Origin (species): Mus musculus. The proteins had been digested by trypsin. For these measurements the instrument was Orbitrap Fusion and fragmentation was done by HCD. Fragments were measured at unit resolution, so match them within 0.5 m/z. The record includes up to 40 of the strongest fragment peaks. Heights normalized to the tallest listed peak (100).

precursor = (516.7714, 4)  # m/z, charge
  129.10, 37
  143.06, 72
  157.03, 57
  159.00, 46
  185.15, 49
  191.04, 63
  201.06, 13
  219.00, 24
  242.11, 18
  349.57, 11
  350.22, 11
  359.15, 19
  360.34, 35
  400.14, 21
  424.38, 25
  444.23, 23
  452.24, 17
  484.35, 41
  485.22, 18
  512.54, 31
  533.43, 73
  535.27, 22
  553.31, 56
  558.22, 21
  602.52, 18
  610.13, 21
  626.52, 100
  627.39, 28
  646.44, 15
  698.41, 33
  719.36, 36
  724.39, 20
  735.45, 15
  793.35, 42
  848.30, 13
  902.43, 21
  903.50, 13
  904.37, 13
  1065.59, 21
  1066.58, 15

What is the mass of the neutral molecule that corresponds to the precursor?
2063.056 Da; that is (m/z − 1.00728) times 4.

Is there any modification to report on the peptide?
No, nothing to report.

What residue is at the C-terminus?
Lysine (K)

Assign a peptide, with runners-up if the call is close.
- RGPLWNHEDVSSKNPSIK	near certain

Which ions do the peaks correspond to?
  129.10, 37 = a1 or y1-H2O
  143.06, 72 = unassigned
  157.03, 57 = unassigned
  159.00, 46 = W immonium
  185.15, 49 = unassigned
  191.04, 63 = unassigned
  201.06, 13 = unassigned
  219.00, 24 = unassigned
  242.11, 18 = y2-H2O
  349.57, 11 = unassigned
  350.22, 11 = unassigned
  359.15, 19 = y10+++
  360.34, 35 = unassigned
  400.14, 21 = unassigned
  424.38, 25 = b4
  444.23, 23 = y4
  452.24, 17 = unassigned
  484.35, 41 = unassigned
  485.22, 18 = unassigned
  512.54, 31 = precursor-H2O++++
  533.43, 73 = unassigned
  535.27, 22 = unassigned
  553.31, 56 = b9++
  558.22, 21 = y5
  602.52, 18 = y11++ or b16+++
  610.13, 21 = b5
  626.52, 100 = unassigned
  627.39, 28 = unassigned
  646.44, 15 = b11++
  698.41, 33 = unassigned
  719.36, 36 = unassigned
  724.39, 20 = b6
  735.45, 15 = unassigned
  793.35, 42 = unassigned
  848.30, 13 = unassigned
  902.43, 21 = unassigned
  903.50, 13 = unassigned
  904.37, 13 = unassigned
  1065.59, 21 = unassigned
  1066.58, 15 = unassigned

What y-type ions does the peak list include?
y4, y5 and y10.